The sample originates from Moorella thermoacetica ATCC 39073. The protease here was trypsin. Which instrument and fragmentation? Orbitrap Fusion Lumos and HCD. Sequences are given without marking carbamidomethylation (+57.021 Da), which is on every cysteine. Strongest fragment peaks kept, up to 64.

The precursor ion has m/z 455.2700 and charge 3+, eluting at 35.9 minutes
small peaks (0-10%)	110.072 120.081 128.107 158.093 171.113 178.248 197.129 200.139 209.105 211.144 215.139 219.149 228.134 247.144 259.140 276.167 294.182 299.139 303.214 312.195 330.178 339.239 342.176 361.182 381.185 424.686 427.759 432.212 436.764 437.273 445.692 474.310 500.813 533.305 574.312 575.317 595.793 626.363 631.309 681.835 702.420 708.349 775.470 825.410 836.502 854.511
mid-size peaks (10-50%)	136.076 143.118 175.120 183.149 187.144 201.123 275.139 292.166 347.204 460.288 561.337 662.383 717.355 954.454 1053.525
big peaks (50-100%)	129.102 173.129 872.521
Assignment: TVYKPITTLATR, 99%
Modifications: none; Monoisotopic mass: 1362.7871 Da; Mass error: +0.8 ppm; Matched intensity: 65%; Bond coverage: 10 of 11; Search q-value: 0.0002; Observed mass: 1362.788 Da; Specificity: one end was not made by the enzyme; Order taken from the database: T1-V2
Peak identities: 136.076 (immonium Y) | 158.093 (y1-NH3) | 173.129 (a2) | 175.120 (y1) | 183.149 (int. PI-CO) | 187.144 (int. IT-CO) | 197.129 (int. IT-H2O) | 201.123 (b2) | 211.144 (int. PI) | 215.139 (int. IT) | 259.140 (y2-NH3) | 276.167 (y2) | 292.166 (int. YK) | 294.182 (int. PIT-H2O) | 312.195 (int. PIT) | 330.178 (y3-NH3) | 339.239 (int. KPI) | 347.204 (y3) | 427.759 (y8-H2O^2+) | 436.764 (y8^2+) | 460.288 (y4) | 500.813 (y9^2+) | 561.337 (y5) | 662.383 (y6) | 702.420 (b6) | 775.470 (y7) | 854.511 (y8-H2O) | 872.521 (y8)